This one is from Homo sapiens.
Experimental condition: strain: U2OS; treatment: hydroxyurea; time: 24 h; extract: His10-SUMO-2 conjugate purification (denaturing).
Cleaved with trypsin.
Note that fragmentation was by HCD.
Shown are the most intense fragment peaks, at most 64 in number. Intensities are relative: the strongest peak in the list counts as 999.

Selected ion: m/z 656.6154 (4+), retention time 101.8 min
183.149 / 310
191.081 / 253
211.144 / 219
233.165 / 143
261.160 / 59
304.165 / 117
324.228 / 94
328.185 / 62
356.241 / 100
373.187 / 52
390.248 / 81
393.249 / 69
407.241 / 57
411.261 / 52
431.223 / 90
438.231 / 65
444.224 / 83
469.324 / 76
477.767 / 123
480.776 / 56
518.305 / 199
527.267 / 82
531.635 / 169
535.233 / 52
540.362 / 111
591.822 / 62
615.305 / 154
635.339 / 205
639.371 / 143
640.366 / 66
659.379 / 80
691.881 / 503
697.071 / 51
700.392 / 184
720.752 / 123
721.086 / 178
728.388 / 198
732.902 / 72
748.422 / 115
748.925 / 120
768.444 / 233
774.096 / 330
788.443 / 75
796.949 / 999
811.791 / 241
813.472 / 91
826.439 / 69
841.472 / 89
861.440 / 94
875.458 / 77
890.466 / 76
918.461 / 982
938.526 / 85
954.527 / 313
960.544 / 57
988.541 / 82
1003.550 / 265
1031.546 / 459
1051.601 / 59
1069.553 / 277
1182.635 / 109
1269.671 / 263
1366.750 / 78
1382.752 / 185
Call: [Carbamyl]-FLC[Carbamidomethyl]ALGRGIPILSLDWLHQSRK
Certainty: 99%
Next best: none close
Modifications: carbamylation on the N-terminus and carbamidomethylation on C3
Precursor mass error: +4.1 ppm
Bond coverage: 20 of 21
Protein match: Mediator of DNA damage checkpoint protein 1 (MDC1, Q14676)
Species: Homo sapiens
Identified fragments: 183.149 internal-IP-CO, 191.081 b1, 211.144 internal-IP, 304.165 b2, 324.228 internal-IPI, 328.185 y5++, 390.248 y3, 411.261 internal-PILS, 431.223 b7++, 477.767 y7++, 518.305 y4, 531.635 y13+++, 535.233 b4, 591.822 y9++, 635.339 y10++, 639.371 internal-PILSLD, 640.366 y16+++, 659.379 y17+++, 691.881 y11++, 697.071 y18+++, 720.752 y19+++, 721.086 y19+++ isotope, 748.422 y12++, 748.925 y12++ isotope, 768.444 y6, 774.096 y20+++, 788.443 y13-NH3++, 796.949 y13++, 811.791 y21+++, 826.439 b21+++, 861.440 b7, 890.466 a8, 918.461 b8, 954.527 y7, 1003.550 a9, 1031.546 b9, 1069.553 y8, 1182.635 y9, 1269.671 y10, 1382.752 y11